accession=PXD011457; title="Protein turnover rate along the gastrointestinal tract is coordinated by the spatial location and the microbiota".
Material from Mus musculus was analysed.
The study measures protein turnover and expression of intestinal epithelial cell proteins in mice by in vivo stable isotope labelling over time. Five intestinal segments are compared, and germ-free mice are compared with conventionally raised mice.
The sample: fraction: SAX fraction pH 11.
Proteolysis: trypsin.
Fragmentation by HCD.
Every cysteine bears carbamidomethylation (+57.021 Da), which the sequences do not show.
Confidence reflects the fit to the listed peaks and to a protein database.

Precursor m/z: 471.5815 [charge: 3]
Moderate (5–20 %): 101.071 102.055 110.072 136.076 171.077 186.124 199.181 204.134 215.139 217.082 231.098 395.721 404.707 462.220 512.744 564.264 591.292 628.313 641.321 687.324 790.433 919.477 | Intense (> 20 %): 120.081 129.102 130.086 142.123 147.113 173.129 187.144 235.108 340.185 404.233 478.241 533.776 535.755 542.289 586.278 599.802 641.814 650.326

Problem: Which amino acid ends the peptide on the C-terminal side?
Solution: K = lysine.

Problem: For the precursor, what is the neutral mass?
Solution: 1411.723 Da, from (m/z − 1.00728) × 3.

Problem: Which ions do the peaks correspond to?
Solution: imm. E = 102.055; imm. F = 120.081; y1-H2O = 129.102; y1-NH3 = 130.086; y1 = 147.113; a2 = 187.144; b2 = 215.139; internal TD = 217.082; internal SF = 235.108; y6-NH3^2+ = 395.721; y6^2+ = 404.233; y8-NH3^2+ = 533.776; y8^2+ = 542.289; y9-NH3^2+ = 591.292; y9^2+ = 599.802; y10-H2O^2+ = 641.321; y10-NH3^2+ = 641.814; y10^2+ = 650.326; y6-NH3 = 790.433; y7-NH3 = 919.477

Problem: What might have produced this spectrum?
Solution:
1. ITDFENRRSFK	near certain, 99%

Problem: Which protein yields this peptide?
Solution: Ubiquitin carboxyl-terminal hydrolase 7 (Usp7, Q6A4J8), residues 886 to 896.

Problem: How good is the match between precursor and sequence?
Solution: The error is +1.3 ppm, given a calculated m/z of 471.5809.

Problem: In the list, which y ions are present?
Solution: y1, y6, y8, y9 and y10.